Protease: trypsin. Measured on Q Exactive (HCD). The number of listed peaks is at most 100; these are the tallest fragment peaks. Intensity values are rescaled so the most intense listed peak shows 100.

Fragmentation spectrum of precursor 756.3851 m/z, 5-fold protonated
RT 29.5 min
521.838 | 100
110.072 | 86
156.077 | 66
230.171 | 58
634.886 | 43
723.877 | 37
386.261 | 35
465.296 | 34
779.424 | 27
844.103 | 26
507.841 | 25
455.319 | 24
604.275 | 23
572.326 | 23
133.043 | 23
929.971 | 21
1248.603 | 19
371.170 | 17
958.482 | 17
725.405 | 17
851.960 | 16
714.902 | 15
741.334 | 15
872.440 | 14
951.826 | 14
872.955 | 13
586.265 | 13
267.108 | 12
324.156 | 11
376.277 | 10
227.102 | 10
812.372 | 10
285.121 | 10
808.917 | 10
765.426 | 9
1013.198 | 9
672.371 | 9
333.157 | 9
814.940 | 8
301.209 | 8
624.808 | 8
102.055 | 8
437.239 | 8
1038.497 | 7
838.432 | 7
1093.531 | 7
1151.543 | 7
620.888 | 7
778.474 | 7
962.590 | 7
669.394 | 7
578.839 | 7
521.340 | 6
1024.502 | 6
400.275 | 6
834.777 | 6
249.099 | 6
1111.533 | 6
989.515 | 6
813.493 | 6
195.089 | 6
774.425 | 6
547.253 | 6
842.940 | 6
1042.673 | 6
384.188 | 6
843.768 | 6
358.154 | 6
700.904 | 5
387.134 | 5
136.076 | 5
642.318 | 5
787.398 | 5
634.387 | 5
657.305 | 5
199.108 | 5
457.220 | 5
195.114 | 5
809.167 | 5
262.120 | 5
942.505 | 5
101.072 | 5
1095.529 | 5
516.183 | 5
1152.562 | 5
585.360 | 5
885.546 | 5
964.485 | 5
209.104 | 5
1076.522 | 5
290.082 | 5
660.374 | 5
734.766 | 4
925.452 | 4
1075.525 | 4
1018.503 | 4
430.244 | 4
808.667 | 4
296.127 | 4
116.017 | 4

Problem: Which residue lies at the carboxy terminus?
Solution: It is histidine (H).

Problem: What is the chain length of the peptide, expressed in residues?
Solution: 28 amino acid residues.

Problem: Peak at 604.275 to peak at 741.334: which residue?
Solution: For a gap of 137.059, the match is histidine (H), with residue mass 137.059.

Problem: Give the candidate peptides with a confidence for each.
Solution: (+229.16)-AVGDK(+229.16)LPEC(+57.02)EADDGC(+57.02)PK(+229.16)PPEIAHGYVEH - 99%

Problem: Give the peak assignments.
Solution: 156.077 = y(1), 285.121 = y(2), 384.188 = y(3), 547.253 = y(4), 604.275 = y(5), 741.334 = y(6), 371.170 = y(6)^2+, 812.372 = y(7), 925.452 = y(8), 1151.543 = y(10), 1248.603 = y(11), 624.808 = y(11)^2+, 851.960 = y(13)^2+, 1075.525 = y(17)^2+, 301.209 = b(1), 400.275 = b(2), 572.326 = b(4), 465.296 = b(5)^2+, 1042.673 = b(6), 521.838 = b(6)^2+, 634.886 = b(8)^2+, 714.902 = b(9)^2+, 779.424 = b(10)^2+, 814.940 = b(11)^2+, 929.971 = b(13)^2+, 958.482 = b(14)^2+, 1038.497 = b(15)^2+, 844.103 = b(17)^3+, 951.826 = b(20)^3+, 989.515 = b(21)^3+, 1013.198 = b(22)^3+, 267.108 = y(2)-18, 586.265 = y(5)-18, 195.089 = internal-HG, 195.114 = internal-PP, 199.108 = internal-PE-28, 209.104 = internal-AH, 227.102 = internal-PE, 290.082 = internal-EC(+57.02), 324.156 = internal-PPE, 358.154 = internal-HGY, 387.134 = internal-PEC(+57.02), 437.239 = internal-PPEI, 455.319 = internal-PK(+229.16), 457.220 = internal-HGYV, 672.371 = internal-GC(+57.02)PK(+229.16), 778.474 = internal-PK(+229.16)PPE, 102.055 = immonium E, 110.072 = immonium H, 133.043 = immonium C(cam), 136.076 = immonium Y, 230.171 = whole tag